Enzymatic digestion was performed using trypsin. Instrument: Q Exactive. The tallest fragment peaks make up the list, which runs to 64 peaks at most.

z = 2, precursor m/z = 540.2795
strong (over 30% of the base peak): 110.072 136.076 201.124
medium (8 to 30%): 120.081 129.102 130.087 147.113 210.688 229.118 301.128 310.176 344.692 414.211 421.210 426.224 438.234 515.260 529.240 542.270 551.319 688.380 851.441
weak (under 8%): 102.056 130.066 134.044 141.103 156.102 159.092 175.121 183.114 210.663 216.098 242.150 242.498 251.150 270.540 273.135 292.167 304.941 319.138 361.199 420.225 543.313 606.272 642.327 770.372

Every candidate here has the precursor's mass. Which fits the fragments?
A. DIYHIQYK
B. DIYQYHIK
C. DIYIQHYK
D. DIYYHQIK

A (DIYHIQYK). Compare the matched b and y ions: 11 for A, 6 for B, 8 for C and 6 for D.

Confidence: 0.99
Explained peaks:
ion	m/z
a2	201.12
immonium Y	136.08
immonium H	110.07
y6	851.44
y1-H2O	129.10
y4	551.32
y1	147.11
y6++	426.22
b2	229.12
y2	310.18
int(YH)	301.13
y5	688.38
y1-NH3	130.09
y5++	344.69
b4	529.24
y3-NH3	421.21
y3	438.23
int(IYH)	414.21
int(YHIQ)	542.27
int(HI)	251.15
b5	642.33
y3-H2O	420.23
y2-H2O	292.17
int(YH-CO)	273.14
int(IQ)	242.15